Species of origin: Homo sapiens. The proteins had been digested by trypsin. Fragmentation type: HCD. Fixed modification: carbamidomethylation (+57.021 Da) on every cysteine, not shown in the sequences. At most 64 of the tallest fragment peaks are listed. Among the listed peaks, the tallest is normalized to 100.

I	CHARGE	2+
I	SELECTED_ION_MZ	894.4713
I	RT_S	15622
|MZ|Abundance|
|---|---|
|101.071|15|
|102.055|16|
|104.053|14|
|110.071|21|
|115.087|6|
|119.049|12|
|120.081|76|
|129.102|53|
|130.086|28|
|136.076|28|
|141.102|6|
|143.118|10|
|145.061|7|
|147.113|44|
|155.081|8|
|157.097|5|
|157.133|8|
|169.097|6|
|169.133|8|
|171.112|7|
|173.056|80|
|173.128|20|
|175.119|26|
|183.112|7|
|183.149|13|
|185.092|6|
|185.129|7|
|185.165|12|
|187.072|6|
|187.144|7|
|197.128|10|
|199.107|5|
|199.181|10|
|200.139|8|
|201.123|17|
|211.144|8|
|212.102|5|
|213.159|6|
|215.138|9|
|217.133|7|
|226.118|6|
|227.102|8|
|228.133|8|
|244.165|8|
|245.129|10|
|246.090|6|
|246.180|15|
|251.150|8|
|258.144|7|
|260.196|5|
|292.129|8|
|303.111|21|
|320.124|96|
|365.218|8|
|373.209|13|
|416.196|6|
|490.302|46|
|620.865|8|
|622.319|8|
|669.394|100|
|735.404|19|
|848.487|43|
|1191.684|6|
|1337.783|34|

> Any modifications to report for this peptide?
Yes, list carbamylation on the N-terminus.

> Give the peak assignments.
147.113 (y1 +K), 246.180 (y2 +V), 490.302 (y4 +PF), 620.865 (y11++), 1337.783 (y12 +P), 669.394 (y12++), 173.056 (b1 +(+43.01)-E), 320.124 (b2 +F), 129.102 (y1-H2O), 130.086 (y1-NH3), 145.061 (a1), 292.129 (a2), 143.118 (int. GL-CO), 155.081 (int. PG), 171.112 (int. GL), 183.149 (int. IP-CO), 211.144 (int. IP), 217.133 (int. PF-CO), 245.129 (int. PF), 365.218 (int. PPGL), 622.319 (int. PPGLQE), 101.071 (Imm-Q), 102.055 (Imm-E), 104.053 (Imm-M), 120.081 (Imm-F)

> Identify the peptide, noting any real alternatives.
  (+43.01)-EFMPPGLQELIPFVK, probability 0.99

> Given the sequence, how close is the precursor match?
The deviation from the calculated m/z of 894.4737 is -2.6 ppm.

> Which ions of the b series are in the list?
b1 and b2.

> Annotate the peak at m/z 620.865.
That peak, m/z 620.865, is y11++: the last 11 residues (PGLQELIPFVK), charge 2+.